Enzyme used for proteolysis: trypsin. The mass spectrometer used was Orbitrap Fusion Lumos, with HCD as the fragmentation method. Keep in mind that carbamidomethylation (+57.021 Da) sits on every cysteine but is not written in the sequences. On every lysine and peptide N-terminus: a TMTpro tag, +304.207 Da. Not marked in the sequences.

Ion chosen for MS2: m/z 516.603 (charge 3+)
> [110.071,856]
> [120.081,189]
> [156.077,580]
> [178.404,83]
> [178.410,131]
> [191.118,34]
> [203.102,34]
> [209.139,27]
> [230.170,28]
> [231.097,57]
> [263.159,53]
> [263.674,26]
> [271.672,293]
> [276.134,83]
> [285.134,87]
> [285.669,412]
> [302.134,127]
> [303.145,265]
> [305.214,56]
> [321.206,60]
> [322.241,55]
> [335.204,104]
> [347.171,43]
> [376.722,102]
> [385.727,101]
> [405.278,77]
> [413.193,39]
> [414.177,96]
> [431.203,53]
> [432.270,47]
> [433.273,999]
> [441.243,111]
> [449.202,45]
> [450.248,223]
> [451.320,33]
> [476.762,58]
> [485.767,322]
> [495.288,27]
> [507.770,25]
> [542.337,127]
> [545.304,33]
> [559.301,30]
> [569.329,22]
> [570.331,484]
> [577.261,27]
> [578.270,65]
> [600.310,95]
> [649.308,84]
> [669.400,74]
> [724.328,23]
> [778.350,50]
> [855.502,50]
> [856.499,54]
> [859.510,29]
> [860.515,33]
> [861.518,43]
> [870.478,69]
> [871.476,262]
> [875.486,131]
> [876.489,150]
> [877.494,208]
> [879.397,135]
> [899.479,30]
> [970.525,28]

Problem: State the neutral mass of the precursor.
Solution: In daltons, 1546.787, from (m/z − 1.00728) × 3.

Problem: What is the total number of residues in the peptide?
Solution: Number of residues: 10.

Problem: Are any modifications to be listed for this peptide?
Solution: None to report.

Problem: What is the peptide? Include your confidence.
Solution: QHVTEAFQFH
Confidence: 99%

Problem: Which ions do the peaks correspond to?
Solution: 110.071: immonium H | 120.081: immonium F | 156.077: y1 | 203.102: int(TE-CO) | 231.097: int(TE) | 276.134: int(FQ) | 285.134: y2-H2O | 285.669: b2^2 | 302.134: int(TEA) | 303.145: y2 | 305.214: whole tag | 335.204: b3^2 | 347.171: int(AFQ) | 376.722: b4-H2O^2 | 385.727: b4^2 | 405.278: a1 | 413.193: y3-H2O | 414.177: y3-NH3 | 431.203: y3 | 433.273: b1 | 441.243: b5-H2O^2 | 449.202: int(TEAF) | 450.248: b5^2 | 476.762: b6-H2O^2 | 485.767: b6^2 | 542.337: a2 | 559.301: b7^2 | 570.331: b2 | 578.270: y4 | 649.308: y5 | 669.400: b3 | 778.350: y6 | 879.397: y7 | 970.525: b6

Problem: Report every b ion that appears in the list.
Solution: b1, b2, b3, b4, b5, b6 and b7.

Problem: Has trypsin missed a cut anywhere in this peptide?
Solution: It has none.

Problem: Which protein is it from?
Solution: D-3-phosphoglycerate dehydrogenase (PHGDH, O43175), residues 523 to 532.

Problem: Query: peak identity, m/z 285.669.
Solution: The signal at m/z 285.669 is annotated b2^2: the first 2 residues (QH), charge 2+.